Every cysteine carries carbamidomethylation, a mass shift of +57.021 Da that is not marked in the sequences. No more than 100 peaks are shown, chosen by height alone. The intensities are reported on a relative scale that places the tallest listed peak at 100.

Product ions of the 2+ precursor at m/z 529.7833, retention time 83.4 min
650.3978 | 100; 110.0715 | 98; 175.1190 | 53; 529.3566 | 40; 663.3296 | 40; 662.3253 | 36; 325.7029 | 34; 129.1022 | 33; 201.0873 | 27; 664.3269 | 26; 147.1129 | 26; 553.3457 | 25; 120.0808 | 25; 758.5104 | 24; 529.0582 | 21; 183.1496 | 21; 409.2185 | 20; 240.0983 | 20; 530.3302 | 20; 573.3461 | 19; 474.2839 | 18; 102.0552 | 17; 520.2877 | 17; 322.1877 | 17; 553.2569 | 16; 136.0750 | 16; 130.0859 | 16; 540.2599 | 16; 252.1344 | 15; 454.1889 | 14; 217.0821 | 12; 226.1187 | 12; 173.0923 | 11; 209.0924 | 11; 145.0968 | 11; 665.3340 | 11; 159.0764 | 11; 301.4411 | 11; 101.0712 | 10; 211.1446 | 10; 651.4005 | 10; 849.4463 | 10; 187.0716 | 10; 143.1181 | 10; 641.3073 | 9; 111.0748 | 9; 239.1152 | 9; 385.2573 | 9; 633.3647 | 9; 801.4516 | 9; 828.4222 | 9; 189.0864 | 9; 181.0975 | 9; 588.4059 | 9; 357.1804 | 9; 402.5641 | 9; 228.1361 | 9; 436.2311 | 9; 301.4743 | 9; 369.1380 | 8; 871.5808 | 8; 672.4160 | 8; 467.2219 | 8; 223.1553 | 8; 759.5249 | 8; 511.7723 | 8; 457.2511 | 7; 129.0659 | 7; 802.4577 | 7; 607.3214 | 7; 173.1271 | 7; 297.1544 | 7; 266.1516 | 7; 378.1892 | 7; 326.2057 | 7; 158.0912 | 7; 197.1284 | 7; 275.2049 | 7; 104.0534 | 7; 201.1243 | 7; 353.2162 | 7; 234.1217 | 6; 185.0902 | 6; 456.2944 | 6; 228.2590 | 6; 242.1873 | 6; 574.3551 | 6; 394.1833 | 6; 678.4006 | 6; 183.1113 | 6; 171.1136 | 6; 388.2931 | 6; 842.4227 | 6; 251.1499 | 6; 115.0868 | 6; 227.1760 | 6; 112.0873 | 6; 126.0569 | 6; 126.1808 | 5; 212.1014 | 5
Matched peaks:
| m/z | ion |
|---|---|
| 101.07 | Q immonium |
| 102.06 | E immonium |
| 112.09 | R-NH3 immonium |
| 158.09 | y1-NH3 |
| 175.12 | y1 |
| 181.10 | a2 |
| 209.09 | b2 |
| 252.13 | a3 |
| 266.15 | internal PPA |
| 325.70 | y6++ |
| 326.21 | y6++ M+1 |
| 385.26 | y3 |
| 456.29 | y4 |
| 553.35 | y5 |
| 650.40 | y6 |
| 651.40 | y6 M+1 |
Proposed peptide: [Gln->pyro-Glu]-QPAEPPAPLR (0.98)
Elemental formula: C48H75N13O14
Mass error: -3.4 ppm
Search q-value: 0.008
Neutral mass: 1057.552 Da

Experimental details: Sample source (organism): Sus scrofa domesticus. Peptides were produced with trypsin as the protease. Peptides were fragmented with HCD and the spectra were recorded on Q Exactive HF.